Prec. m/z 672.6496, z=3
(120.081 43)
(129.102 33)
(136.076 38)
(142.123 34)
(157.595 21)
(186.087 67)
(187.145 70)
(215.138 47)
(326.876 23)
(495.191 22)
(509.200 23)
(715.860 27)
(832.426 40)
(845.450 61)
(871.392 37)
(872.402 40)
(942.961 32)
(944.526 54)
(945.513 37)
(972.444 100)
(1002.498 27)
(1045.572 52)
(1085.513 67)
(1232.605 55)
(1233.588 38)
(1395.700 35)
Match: LTGYDAYFLTGTDEHGQK (prob. 90%)
Elemental formula: C90H130N22O31
Theoretical neutral mass: 2014.9272 Da
Error: -0.1 ppm
Intensity explained: 53%
Measured neutral mass: 2014.927 Da
Residues the ladder does not order: L1-T2, G3-Y7, G11-K18
Peak labels: 120.08 is Imm-F | 129.10 is y1-H2O | 136.08 is Imm-Y | 186.09 is int. GQ | 187.15 is a2 | 215.14 is b2 | 871.39 is y8 | 872.40 is y8+i | 972.44 is y9 | 1085.51 is y10 | 1232.61 is y11

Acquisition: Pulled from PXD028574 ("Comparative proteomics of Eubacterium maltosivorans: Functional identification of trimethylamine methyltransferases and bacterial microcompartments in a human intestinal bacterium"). Taxon: Eubacterium maltosivorans. Sample details: material: cells; medium: basal medium with 2.5 g/L peptone and 2.5 g/L yeast extract; treatment: carnitine; dose: 20 mM; time: late exponential phase. Digestion was done with trypsin. Recorded with HCD fragmentation (instrument: Orbitrap Exploris 480).